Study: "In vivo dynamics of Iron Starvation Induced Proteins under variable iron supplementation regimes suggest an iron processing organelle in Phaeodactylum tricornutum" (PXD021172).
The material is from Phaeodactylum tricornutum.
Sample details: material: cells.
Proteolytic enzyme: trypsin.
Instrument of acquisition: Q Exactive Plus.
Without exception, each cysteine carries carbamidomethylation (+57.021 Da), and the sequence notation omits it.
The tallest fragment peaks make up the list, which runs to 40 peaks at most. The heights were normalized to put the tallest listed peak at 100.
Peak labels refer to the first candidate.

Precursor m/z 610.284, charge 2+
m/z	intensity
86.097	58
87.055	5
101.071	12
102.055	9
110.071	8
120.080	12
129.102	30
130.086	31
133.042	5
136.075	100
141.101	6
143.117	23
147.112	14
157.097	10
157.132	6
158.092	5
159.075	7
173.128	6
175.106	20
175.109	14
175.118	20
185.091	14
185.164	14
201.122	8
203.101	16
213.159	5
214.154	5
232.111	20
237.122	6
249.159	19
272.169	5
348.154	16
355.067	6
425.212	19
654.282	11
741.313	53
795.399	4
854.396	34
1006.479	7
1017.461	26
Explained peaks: {"86.097": "imm L/I", "87.055": "imm N", "136.075": "imm Y", "158.092": "y1-NH3", "173.128": "internal LS-CO", "175.109": "a2", "175.118": "y1", "185.091": "b2-H2O", "201.122": "internal LS", "203.101": "b2", "348.154": "b3-H2O", "425.212": "y3", "654.282": "y5", "741.313": "y6", "854.396": "y7", "1017.461": "y8"}
Call: TTYLSNDYSR - 99%
Monoisotopic mass: 1218.5517 Da
Share of listed intensity explained: 59%
Source protein: Uncharacterized protein (PTTT1_LOCUS26884, A0A8J9TNU3)
Taxon: Phaeodactylum tricornutum